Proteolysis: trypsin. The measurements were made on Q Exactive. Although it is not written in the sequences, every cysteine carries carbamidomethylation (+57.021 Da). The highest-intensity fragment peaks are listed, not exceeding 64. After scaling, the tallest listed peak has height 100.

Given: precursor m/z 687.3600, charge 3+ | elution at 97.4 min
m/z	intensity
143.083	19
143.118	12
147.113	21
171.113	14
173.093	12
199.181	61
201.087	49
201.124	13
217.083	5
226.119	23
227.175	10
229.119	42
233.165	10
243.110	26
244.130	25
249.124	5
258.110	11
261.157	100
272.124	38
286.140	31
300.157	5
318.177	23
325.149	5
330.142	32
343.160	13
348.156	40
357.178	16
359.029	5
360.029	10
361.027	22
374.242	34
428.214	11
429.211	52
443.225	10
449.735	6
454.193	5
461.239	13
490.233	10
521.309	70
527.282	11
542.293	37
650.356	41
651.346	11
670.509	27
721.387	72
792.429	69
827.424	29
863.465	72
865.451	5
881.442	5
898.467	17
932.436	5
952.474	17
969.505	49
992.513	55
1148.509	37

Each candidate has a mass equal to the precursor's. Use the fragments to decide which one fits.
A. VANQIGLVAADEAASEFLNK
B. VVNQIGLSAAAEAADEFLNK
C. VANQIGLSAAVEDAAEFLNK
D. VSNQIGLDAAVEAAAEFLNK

Answer: D
Count the b and y ions that match: 6 for A, 5 for B, 8 for C and 14 for D.

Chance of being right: 99%
Fragment ions: y2 261.157; y8 863.465; y6 721.387; y4 521.309; y7 792.429; y9 992.513; b4 429.211; b10 969.505; int(EA) 201.087; int(LD) 229.119; y5 650.356; int(AEF) 348.156; int(EAA) 272.124; b5 542.293; y3 374.242; int(SNQ) 330.142; int(GLD) 286.140; b8 827.424; int(NQ) 243.110; y2-NH3 244.130; y1 147.113; int(AA) 143.083; b10-NH3 952.474; b9 898.467; int(GLDA) 357.178; int(IG) 171.113; int(AEFL) 461.239; int(EAAA) 343.160; int(LD-CO) 201.124; int(IG-CO) 143.118; int(EA-CO) 173.093; int(DAA) 258.110; int(SNQI) 443.225; b9-NH3 881.442; int(LDA) 300.157